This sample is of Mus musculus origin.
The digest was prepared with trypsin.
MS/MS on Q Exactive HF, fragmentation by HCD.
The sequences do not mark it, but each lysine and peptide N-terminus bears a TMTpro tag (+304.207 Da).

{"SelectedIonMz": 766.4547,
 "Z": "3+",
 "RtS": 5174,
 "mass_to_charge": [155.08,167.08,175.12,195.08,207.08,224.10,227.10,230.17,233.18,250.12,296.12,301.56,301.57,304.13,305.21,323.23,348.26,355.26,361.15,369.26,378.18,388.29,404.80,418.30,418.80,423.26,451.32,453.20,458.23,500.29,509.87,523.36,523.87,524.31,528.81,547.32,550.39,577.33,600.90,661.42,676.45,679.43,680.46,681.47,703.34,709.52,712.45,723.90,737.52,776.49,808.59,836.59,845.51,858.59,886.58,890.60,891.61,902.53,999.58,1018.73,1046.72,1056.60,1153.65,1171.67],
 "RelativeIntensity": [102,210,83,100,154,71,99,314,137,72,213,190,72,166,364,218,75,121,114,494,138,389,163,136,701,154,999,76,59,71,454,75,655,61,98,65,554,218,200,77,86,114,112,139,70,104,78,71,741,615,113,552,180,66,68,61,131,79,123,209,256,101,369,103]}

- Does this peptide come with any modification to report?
  Yes. To report: phosphorylation on S9.

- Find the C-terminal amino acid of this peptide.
  Lysine, written K.

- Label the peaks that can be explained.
  155.08 internal-PG | 227.10 internal-PE | 305.21 whole tag | 369.26 b1++ | 418.80 b2++ | 423.26 y5-H3PO4++ | 451.32 y1 | 500.29 y7-H3PO4++ | 523.87 b4++ | 528.81 y8-H3PO4++ | 550.39 y2 | 577.33 y9-H3PO4++ | 600.90 b6++ | 661.42 y3-H2O | 679.43 y3 | 709.52 a1 | 712.45 b9-H3PO4++ | 737.52 b1 | 776.49 y4 | 808.59 a2 | 836.59 b2 | 845.51 y5-H3PO4 | 902.53 y6-H3PO4 | 999.58 y7-H3PO4 | 1018.73 a4 | 1046.72 b4 | 1056.60 y8-H3PO4 | 1153.65 y9-H3PO4

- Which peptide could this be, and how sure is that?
  KVPLPGPGS(ph)PEVK - 0.99

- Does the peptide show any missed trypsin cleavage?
  Cleavage did not occur after K1; the total is 1.

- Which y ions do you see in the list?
  y1, y2, y3 and y4.